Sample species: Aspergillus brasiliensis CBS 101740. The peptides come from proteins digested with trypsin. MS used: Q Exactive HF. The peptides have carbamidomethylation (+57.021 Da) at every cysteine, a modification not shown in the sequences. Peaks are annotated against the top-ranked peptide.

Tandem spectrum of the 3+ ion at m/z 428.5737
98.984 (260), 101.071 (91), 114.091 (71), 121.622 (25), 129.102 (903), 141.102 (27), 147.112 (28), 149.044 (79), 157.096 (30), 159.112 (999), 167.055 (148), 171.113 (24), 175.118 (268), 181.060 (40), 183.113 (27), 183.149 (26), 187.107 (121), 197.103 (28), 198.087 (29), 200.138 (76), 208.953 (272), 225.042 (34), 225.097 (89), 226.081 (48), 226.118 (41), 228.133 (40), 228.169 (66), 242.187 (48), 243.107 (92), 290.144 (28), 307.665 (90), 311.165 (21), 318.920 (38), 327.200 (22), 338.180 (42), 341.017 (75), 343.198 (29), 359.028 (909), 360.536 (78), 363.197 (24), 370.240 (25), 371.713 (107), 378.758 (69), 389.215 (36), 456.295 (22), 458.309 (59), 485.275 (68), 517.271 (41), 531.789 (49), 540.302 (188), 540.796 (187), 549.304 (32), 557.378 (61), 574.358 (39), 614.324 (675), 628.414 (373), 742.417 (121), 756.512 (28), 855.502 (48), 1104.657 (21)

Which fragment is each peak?
y1 175.118
y2 290.144
y3 389.215
y4 517.271
y5 614.324
y5^2 307.665
y6 742.417
y6^2 371.713
y7 855.502
y8^2 485.275
y9^2 549.304
b2 187.107
y6-17^2 363.197
y9-18^2 540.302
y9-17^2 540.796
a2 159.112
imm Q 101.071

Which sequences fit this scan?
SVQNIKPQVDR
Confidence: 0.99

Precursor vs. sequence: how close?
Calc. m/z 428.5737, error -0.1 ppm.